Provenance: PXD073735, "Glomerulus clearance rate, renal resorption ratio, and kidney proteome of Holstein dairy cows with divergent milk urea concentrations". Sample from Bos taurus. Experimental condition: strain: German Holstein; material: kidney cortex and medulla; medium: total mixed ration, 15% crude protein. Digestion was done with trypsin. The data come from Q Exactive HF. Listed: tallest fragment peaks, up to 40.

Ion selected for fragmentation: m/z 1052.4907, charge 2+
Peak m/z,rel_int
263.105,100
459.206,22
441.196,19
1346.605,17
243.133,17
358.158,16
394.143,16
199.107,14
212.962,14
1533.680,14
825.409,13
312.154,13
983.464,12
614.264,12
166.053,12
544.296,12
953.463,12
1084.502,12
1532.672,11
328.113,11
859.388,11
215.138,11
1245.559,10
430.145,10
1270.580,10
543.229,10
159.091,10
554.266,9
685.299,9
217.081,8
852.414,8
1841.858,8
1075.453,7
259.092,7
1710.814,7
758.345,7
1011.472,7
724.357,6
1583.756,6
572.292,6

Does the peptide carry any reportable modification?
Yes, it bears oxidation on M18.

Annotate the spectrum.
{"y1 +M(ox)": 166.053, "y2 +P": 263.105, "y3 +M": 394.143, "y7": 859.388, "y9 +TD": 1075.453, "y11 +GL": 1245.559, "y12 +T": 1346.605, "y13 +W": 1532.672, "b2 +LE": 243.133, "b3 +D": 358.158, "b4 +T": 459.206, "b5 +L": 572.292, "b15": 1710.814, "b16 +M": 1841.858, "y2-64": 199.107, "b4-18": 441.196, "a2": 215.138, "a5": 544.296, "internal DT": 217.081, "immonium W": 159.091, "y13 iso1": 1533.680}

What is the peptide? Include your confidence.
- LEDTLWTGLTDTHVQMPM(ox) (confidence 98%)

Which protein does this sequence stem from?
3-ketoacyl-CoA thiolase, mitochondrial (ACAA2, Q3T0R7), residues 144 to 161.